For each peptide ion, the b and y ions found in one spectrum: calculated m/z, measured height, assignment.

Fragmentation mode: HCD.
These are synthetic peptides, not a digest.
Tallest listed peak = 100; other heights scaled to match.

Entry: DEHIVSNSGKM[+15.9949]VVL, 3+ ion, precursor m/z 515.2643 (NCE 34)
132.102 99 y1
231.170 12 y2
245.077 8 b2
248.114 1 b4(2+)
341.164 2 b6(2+)
375.215 5 y7(2+)
382.136 100 b3
398.185 3 b7(2+)
432.236 7 y8(2+)
441.701 2 b8(2+)
495.220 68 b4
534.259 10 b10(2+)
594.288 49 b5
607.777 35 b11(2+)
657.311 23 b12(2+)
662.391 2 y6
681.320 13 b6
749.423 2 y7
795.363 9 b7
882.395 7 b8
939.417 10 b9
1067.512 41 b10

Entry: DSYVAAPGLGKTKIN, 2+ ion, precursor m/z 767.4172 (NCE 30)
133.061 4 y1
203.066 4 b2
246.145 5 y2
366.130 50 b3
374.240 4 y3
464.285 25 y9(2+)
465.198 36 b4
475.287 5 y4
499.803 11 y10(2+)
535.322 7 y11(2+)
536.235 35 b5
584.856 7 y12(2+)
603.382 3 y5
607.272 17 b6
644.848 1 b13(2+)
660.404 10 y6
666.388 3 y13(2+)
701.390 8 b14(2+)
709.904 2 y14(2+)
773.488 3 y7
830.509 6 y8
927.562 100 y9
998.599 22 y10
1069.636 27 y11
1160.595 1 b12
1168.705 5 y12
1288.690 3 b13

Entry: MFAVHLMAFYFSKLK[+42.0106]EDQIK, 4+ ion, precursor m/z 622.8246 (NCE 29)
147.113 12 y1
279.116 10 b2
388.255 8 y3
522.308 9 y8(2+)
565.824 26 y9(2+)
586.281 9 b5
632.325 10 y5
639.359 32 y10(2+)
680.692 64 y16(3+)
699.365 11 b6
720.890 37 y11(2+)
737.394 51 y18(3+)
786.417 100 y19(3+)
794.424 28 y12(2+)
802.430 11 y6
829.943 25 y13(2+)
895.463 41 y14(2+)
901.442 7 b8
915.515 25 y7
952.005 34 y15(2+)
1020.535 10 y16(2+)
1130.642 8 y9

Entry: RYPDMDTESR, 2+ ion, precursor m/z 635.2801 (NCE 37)
175.119 43 y1
262.151 100 y2
320.172 18 b2
475.698 10 y8(2+)
492.241 76 y4
532.251 68 b4
607.268 6 y5
663.292 11 b5
738.309 59 y6
778.319 62 b6
853.336 14 y7
950.388 54 y8
1008.409 44 b8
1095.441 8 b9
1113.452 28 y9

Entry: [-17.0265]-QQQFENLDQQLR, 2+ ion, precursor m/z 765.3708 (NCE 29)
175.119 19 y1
240.098 33 b2
288.203 16 y2
368.156 100 b3
416.262 16 y3
515.225 22 b4
544.320 26 y4
644.267 7 b5
659.347 46 y5
758.310 1 b6
772.431 26 y6
871.394 13 b7
886.474 57 y7
1015.517 43 y8
1162.585 26 y9
1355.623 1 b11

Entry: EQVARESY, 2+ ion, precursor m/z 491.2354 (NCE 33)
182.081 35 y1
258.108 15 b2
269.113 17 y2
357.177 3 b3
362.685 3 y6(2+)
554.257 25 y4
625.294 94 y5
724.362 100 y6
800.390 3 b7
852.421 4 y7

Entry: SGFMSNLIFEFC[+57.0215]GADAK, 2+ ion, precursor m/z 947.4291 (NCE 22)
292.129 15 b3
333.177 5 y3
461.235 15 y5
621.266 15 y6
624.245 5 b6
737.329 35 b7
768.334 25 y7
801.868 5 y14(2+)
850.413 35 b8
897.377 30 y8
997.481 10 b9
1044.446 100 y9
1126.524 10 b10
1157.530 60 y10
1270.614 15 y11
1384.657 10 y12
1471.689 10 y13

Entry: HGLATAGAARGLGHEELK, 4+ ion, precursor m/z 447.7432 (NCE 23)
147.113 9 y1
195.088 8 b2
240.632 3 b5(2+)
260.197 21 y2
276.150 1 b6(2+)
304.661 2 b7(2+)
308.172 8 b3
328.174 5 y5(2+)
379.209 24 b4
394.219 2 y11(3+)
413.227 23 y7(2+)
424.230 12 b14(3+)
436.905 27 y13(3+)
467.244 12 b15(3+)
470.588 6 y14(3+)
480.257 26 b5
494.267 4 y15(3+)
510.259 68 b16(3+)
518.282 13 y4
531.962 1 y16(3+)
538.802 3 b12(2+)
547.953 18 b17(3+)
550.969 5 y17(3+)
551.294 10 b6
555.307 10 y10(2+)
567.312 22 b13(2+)
590.825 16 y11(2+)
608.315 5 b7
619.336 100 y12(2+)
635.842 3 b14(2+)
654.855 47 y13(2+)
705.378 12 y14(2+)
712.362 1 y6
740.897 12 y15(2+)
764.884 1 b16(2+)

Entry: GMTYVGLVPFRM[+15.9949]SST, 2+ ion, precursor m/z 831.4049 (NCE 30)
189.069 8 b2
290.117 29 b3
453.180 10 b4
552.249 6 b5
597.266 4 y5
609.270 4 b6
722.354 9 b7
744.334 2 y6
821.423 4 b8
841.387 100 y7
940.456 26 y8
1053.540 9 y9
1110.561 51 y10
1209.630 14 y11
1372.693 2 y12

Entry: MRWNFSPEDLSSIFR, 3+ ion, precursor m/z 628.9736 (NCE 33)
175.119 14 y1
288.149 8 b2
294.639 4 b4(2+)
322.187 11 y2
368.173 8 b5(2+)
411.689 8 b6(2+)
435.271 9 y3
460.216 3 b7(2+)
474.228 3 b3
522.303 39 y4
524.737 2 b8(2+)
532.275 43 y9(2+)
575.791 2 y10(2+)
582.251 3 b9(2+)
588.271 43 b4
609.336 100 y5
722.420 39 y6
735.340 44 b5
822.372 83 b6
837.446 66 y7
966.489 30 y8
1048.467 7 b8
1063.542 73 y9
1150.574 5 y10
1163.494 29 b9
1276.578 1 b10

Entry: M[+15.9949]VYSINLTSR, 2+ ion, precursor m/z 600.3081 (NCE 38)
175.119 16 y1
247.111 30 b2
262.151 7 y2
363.199 12 y3
410.174 16 b3
476.283 10 y4
497.206 1 b4
590.326 34 y5
703.410 20 y6
790.442 68 y7
953.505 100 y8
1052.573 8 y9

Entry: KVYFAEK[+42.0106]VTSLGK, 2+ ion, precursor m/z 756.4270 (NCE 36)
147.113 29 y1
204.134 90 y2
228.171 32 b2
317.218 42 y3
391.234 26 b3
404.250 58 y4
452.261 6 y8(2+)
454.747 10 b7(2+)
505.298 100 y5
538.302 13 b4
604.366 52 y6
609.340 13 b5
738.382 16 b6
774.472 39 y7
903.515 32 y8
908.488 29 b7
974.552 71 y9
1007.556 16 b8
1121.620 55 y10
1195.636 10 b10
1284.683 71 y11
1383.752 16 y12

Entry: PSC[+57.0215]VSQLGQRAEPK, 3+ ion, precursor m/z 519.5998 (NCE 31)
147.113 11 y1
185.092 18 b2
244.166 84 y2
345.123 12 b3
444.191 5 b4
449.759 4 y8(2+)
513.788 4 y9(2+)
557.304 33 y10(2+)
592.796 7 b11(2+)
606.838 28 y11(2+)
657.317 30 b12(2+)
659.282 5 b6
686.854 47 y12(2+)
705.843 2 b13(2+)
728.405 4 y6
730.370 100 y13(2+)
785.426 23 y7
898.510 11 y8
1026.569 4 y9
1113.601 12 y10
1212.670 2 y11

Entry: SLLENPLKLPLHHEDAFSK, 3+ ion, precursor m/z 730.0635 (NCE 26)
201.123 60 b2
234.145 20 y2
314.207 20 b3
678.406 40 b12(2+)
816.449 100 y14(2+)
833.379 20 y7
873.470 40 y15(2+)
937.992 80 y16(2+)
978.023 20 b17(2+)
994.534 40 y17(2+)
1180.575 40 y10